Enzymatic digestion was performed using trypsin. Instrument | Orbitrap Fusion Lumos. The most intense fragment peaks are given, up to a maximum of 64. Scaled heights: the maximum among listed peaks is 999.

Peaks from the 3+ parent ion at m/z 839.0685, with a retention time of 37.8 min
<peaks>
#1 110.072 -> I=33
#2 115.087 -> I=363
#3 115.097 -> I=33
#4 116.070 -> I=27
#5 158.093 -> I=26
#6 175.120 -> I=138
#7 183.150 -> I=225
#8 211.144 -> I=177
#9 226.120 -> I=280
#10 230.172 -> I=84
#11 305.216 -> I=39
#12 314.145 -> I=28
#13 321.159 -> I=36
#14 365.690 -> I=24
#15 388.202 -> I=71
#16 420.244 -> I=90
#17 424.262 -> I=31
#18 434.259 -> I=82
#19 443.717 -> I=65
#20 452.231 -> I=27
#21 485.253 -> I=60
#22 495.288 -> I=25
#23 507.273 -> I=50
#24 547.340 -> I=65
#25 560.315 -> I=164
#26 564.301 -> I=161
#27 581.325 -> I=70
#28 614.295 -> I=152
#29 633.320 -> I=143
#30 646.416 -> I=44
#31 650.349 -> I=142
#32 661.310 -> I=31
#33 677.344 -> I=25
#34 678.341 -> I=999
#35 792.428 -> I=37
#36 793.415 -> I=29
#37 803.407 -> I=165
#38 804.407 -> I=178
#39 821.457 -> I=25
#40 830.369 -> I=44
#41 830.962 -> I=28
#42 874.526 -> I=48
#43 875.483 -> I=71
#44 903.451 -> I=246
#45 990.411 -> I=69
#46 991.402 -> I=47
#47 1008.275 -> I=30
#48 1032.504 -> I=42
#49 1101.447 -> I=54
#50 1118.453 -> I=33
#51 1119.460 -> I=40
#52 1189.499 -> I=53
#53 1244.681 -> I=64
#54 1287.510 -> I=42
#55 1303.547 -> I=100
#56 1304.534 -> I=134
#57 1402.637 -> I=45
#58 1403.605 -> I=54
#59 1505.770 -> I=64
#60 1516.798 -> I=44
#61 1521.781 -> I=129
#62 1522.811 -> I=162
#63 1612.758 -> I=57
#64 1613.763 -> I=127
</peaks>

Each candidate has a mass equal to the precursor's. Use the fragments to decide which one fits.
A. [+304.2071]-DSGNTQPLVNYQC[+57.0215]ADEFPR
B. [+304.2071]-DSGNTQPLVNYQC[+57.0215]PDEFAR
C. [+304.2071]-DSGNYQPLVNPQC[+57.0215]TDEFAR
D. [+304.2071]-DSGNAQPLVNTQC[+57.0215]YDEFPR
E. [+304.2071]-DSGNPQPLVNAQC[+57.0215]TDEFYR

E, [+304.2071]-DSGNPQPLVNAQC[+57.0215]TDEFYR. The b and y ions that match come to 5 for A, 5 for B, 5 for C, 5 for D and 14 for E.

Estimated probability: 99%
Fragment matches: y1 +R (175.120), y3 +FY (485.253), y4 +E (614.295), y6 +TD (830.369), y7 +C[+57.0215] (990.411), y8 +Q (1118.453), y9 +A (1189.499), y10 +N (1303.547), y13 +PLV (1612.758), b1 +[+304.2071]-D (420.244), b2 +S (507.273), b3 +G (564.301), b4 +N (678.341), b6 +PQ (903.451), y1-NH3 (158.093), y2-NH3 (321.159), y8-NH3 (1101.447), b4-NH3 (661.310), a4 (650.349), int NAQ (314.145), cleaved tag (305.216), y8 isotope (1119.460)